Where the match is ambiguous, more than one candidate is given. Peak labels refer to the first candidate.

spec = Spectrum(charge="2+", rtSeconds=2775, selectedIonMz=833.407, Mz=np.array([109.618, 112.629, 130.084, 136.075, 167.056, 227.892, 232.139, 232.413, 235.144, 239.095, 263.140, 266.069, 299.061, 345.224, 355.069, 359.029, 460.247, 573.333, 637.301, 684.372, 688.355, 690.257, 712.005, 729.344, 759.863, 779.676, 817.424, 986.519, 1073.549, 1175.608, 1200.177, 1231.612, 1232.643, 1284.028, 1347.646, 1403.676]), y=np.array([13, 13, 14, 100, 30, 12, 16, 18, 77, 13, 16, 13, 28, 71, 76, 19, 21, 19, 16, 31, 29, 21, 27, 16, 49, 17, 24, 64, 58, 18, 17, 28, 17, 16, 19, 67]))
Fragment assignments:
136.075 → imm. Y
232.139 → y2+
235.144 → a2+
263.140 → b2+
345.224 → y3+
460.247 → y4+
573.333 → y5+
688.355 → y6+
986.519 → y9+
1073.549 → y10+
1231.612 → y12+
1403.676 → y14+
Peptide: VYGDGTSGLQDLDLGR
Confidence: near certain
Theoretical neutral mass: 1664.8006 Da; Intensity explained: 51%; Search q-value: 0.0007; Organism: Clostridioides difficile; Precursor neutral mass: 1664.799 Da; Order not shown by the fragments: V1-Y2, G3-D4, G5-T6, G8-Q10, G15-R16

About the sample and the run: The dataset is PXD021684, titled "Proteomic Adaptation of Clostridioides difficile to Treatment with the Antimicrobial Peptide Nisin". The analysed material came from Clostridioides difficile 630. Sample conditions: strain: 630Δerm; genotype: wild type; material: cells; medium: brain heart infusion; treatment: none (control, before nisin); time: 0 min; extract: membrane fraction; method: Q Exactive, top10 DDA. Digested with trypsin. Fragmentation was carried out by HCD.